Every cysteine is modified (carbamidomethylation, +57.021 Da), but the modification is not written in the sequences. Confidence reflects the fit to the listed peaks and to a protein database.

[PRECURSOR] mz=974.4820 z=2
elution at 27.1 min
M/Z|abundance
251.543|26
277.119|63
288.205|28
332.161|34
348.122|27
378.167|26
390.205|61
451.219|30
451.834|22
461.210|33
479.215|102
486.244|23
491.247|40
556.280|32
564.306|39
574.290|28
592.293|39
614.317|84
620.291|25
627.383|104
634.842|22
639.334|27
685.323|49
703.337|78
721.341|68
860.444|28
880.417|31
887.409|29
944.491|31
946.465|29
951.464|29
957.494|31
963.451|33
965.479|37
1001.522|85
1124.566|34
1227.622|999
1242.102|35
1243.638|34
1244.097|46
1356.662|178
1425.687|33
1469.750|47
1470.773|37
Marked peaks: 1227.622 = y11 | 1356.662 = y12 | 627.383 = y5 | 479.215 = b4 | 1001.522 = y9 | 614.317 = y11^2 | 703.337 = b6-H2O | 721.341 = b6 | 277.119 = internal-FE | 390.205 = internal-FEL | 1469.750 = y13 | 592.293 = b5 | 564.306 = a5 | 965.479 = parent-H2O^2 | 332.161 = b3-H2O | 461.210 = b4-H2O | 944.491 = y8 | 451.219 = a4 | 288.205 = y2 | 574.290 = b5-H2O | 378.167 = internal-TFE
Leading candidate: TTFELEPEGTSEPIELR - 90%
Formula: C85H134N20O32 | Error: +1.1 ppm | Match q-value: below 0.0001 | Order taken from the database: T1-E4, P7-E8, T10-E12, P13-E15, L16-R17

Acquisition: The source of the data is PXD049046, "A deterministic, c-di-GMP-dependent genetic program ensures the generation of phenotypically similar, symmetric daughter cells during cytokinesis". The sample under study is from Myxococcus xanthus. Recorded for this sample: material: cells; treatment: biotin 100 µM and cephalexin 35 µg/ml; time: 4 h; medium: 1% CTT liquid medium; extract: streptavidin enrichment of biotinylated proteins, on-bead tryptic digest. Peptides were generated by digestion with trypsin. The instrument was Orbitrap Exploris 480, and the fragmentation method was HCD.